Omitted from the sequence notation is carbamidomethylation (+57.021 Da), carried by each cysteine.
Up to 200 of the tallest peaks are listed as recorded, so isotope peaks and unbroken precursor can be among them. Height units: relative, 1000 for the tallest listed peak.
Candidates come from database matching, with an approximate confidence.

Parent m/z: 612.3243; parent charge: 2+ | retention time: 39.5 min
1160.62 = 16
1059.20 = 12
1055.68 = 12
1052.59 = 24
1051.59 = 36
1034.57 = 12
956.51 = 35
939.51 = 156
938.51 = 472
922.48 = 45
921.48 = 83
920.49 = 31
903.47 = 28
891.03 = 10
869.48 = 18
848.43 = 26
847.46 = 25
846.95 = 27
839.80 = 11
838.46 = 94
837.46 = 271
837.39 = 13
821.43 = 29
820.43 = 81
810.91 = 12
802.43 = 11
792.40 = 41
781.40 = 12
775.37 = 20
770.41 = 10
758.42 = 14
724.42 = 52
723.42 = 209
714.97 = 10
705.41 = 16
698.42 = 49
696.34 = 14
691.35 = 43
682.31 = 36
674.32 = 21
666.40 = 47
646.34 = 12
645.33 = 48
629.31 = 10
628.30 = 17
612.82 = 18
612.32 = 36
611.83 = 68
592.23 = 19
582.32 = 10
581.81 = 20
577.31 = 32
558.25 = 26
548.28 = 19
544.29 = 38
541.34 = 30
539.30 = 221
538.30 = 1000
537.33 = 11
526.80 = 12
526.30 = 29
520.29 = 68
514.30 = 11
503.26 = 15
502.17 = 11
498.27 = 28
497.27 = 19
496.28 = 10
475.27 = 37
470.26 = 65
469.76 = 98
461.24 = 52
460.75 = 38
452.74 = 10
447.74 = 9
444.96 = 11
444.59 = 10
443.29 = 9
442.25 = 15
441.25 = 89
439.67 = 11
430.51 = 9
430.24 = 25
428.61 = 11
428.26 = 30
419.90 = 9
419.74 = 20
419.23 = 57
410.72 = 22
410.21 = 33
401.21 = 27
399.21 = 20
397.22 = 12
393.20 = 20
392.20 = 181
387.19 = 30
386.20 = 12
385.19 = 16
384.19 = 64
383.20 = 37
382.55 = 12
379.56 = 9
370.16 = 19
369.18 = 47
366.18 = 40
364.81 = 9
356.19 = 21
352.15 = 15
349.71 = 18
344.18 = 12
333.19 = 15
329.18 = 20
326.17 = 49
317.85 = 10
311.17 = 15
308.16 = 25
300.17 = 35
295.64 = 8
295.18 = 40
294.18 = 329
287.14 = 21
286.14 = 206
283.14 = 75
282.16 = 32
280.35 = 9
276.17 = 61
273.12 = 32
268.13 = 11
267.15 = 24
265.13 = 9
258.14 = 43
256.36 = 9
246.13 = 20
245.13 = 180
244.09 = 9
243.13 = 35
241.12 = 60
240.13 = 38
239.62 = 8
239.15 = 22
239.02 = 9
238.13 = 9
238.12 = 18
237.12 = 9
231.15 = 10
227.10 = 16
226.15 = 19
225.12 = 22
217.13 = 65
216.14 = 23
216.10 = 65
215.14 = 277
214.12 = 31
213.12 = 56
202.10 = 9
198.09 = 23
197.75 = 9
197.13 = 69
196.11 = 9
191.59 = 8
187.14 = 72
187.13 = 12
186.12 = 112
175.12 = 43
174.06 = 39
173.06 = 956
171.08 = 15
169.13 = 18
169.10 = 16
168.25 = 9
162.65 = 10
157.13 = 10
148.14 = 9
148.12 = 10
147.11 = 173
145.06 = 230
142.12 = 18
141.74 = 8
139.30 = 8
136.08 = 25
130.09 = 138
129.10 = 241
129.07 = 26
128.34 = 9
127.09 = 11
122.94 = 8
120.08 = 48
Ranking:
1. [Carbamyl]-EITNGKPFFK, 99%
Modified residues: carbamylation on the N-terminus; Monoisotopic mass: 1222.6346 Da; Share of listed intensity explained: 75%; Measured neutral mass: 1222.634 Da; Residues the ladder does not order: none
Peak labels:
mz,ion
147.11,y1
294.18,y2
441.25,y3
538.30,y4
666.40,y5
723.42,y6
837.46,y7
419.23,y7²⁺
938.51,y8
469.76,y8²⁺
1051.59,y9
526.30,y9²⁺
173.06,b1
286.14,b2
387.19,b3
558.25,b5
129.10,y1-H2O
130.09,y1-NH3
276.17,y2-H2O
520.29,y4-H2O
820.43,y7-NH3
410.72,y7-NH3²⁺
920.49,y8-H2O
921.48,y8-NH3
460.75,y8-H2O²⁺
461.24,y8-NH3²⁺
1034.57,y9-NH3
268.13,b2-H2O
369.18,b3-H2O
145.06,a1
258.14,a2
186.12,internal GK
187.14,internal IT-CO
197.13,internal IT-H2O
198.09,internal TN-H2O
215.14,internal IT
216.10,internal TN
217.13,internal PF-CO
226.15,internal KP
245.13,internal PF
273.12,internal TNG
300.17,internal NGK
311.17,internal ITN-H2O
329.18,internal ITN
386.20,internal ITNG
392.20,internal PFF
397.22,internal NGKP
401.21,internal TNGK
430.24,internal GKPF
120.08,imm. F
148.12,y1 isotope
174.06,b1 isotope
187.13,internal GK isotope
216.14,internal IT isotope
246.13,internal PF isotope
287.14,b2 isotope
295.18,y2 isotope
393.20,internal PFF isotope
419.74,y7²⁺ isotope
442.25,y3 isotope
470.26,y8²⁺ isotope
526.80,y9²⁺ isotope
539.30,y4 isotope
724.42,y6 isotope
821.43,y7-NH3 isotope
838.46,y7 isotope
922.48,y8-NH3 isotope
939.51,y8 isotope
1052.59,y9 isotope

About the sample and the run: The sample derives from Homo sapiens. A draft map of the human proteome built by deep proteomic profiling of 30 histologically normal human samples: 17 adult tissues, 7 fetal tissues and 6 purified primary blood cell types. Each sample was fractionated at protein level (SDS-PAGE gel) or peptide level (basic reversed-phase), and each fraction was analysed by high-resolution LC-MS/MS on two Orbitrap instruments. Conditions of this sample: clinical group: histologically normal; time: fetal; material: testis; extract: basic reversed-phase peptide fractionation; method: basic reversed-phase fractionation, LTQ Orbitrap Elite; fraction: 06. The digestion used trypsin. Spectra were acquired by HCD fragmentation.